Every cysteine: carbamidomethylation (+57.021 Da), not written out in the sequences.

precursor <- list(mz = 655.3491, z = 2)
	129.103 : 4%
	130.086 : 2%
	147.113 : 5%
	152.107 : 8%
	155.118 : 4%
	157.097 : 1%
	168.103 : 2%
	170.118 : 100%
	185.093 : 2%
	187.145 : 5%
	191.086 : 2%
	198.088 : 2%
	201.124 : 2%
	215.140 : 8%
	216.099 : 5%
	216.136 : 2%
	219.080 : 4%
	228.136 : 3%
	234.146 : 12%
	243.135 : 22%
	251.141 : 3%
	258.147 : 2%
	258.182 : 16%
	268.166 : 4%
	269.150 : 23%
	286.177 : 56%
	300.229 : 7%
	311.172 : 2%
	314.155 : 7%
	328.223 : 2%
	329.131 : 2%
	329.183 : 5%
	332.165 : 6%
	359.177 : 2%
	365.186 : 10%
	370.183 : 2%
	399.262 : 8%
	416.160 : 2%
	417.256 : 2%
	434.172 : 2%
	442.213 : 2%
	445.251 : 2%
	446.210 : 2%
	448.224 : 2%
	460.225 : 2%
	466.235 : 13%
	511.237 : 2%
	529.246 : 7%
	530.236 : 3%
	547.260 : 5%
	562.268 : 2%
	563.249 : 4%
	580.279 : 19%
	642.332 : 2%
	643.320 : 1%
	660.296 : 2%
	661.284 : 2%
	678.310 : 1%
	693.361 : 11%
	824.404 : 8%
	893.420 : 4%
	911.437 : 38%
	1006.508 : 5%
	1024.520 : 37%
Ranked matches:
- AK[hydroxyisobutyryl]LSMINTMSK	fairly high
Elemental formula: C55H100N14O18S2 | Calculated mass: 1308.6781 Da | Error: +4.2 ppm | Backbone bonds with an ion: 9 of 10 | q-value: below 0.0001 | Protein match: Endophilin-A1 (Sh3gl2, Q62420) | Neutral mass: 1308.684 Da
Matched peaks: 129.103 [y1-H2O+] | 130.086 [y1-NH3+] | 147.113 [y1+] | 191.086 [int. SM-CO] | 198.088 [int. NT-H2O] | 201.124 [int. LS] | 216.099 [int. NT] | 216.136 [y2-H2O+] | 219.080 [int. SM] | 228.136 [int. IN] | 234.146 [y2+] | 258.182 [a2+] | 268.166 [b2-H2O+] | 269.150 [b2-NH3+] | 286.177 [b2+] | 300.229 [int. K[hydroxyisobutyryl]L-CO] | 311.172 [int. INT-H2O] | 314.155 [int. LSM-H2O] | 328.223 [int. K[hydroxyisobutyryl]L] | 329.183 [int. INT] | 332.165 [int. LSM] | 359.177 [int. MIN] | 365.186 [y3+] | 399.262 [b3+] | 434.172 [int. NTMS] | 445.251 [int. LSMI] | 446.210 [int. SMIN] | 448.224 [y4-H2O+] | 460.225 [int. MINT] | 466.235 [y4+] | 562.268 [y5-H2O+] | 563.249 [y5-NH3+] | 580.279 [y5+] | 693.361 [y6+] | 824.404 [y7+] | 893.420 [y8-H2O+] | 911.437 [y8+] | 1006.508 [y9-H2O+] | 1024.520 [y9+]

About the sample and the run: The sample is from Mus musculus. Cleavage enzyme: trypsin. Peptides were fragmented with HCD and the spectra were recorded on Q Exactive Plus.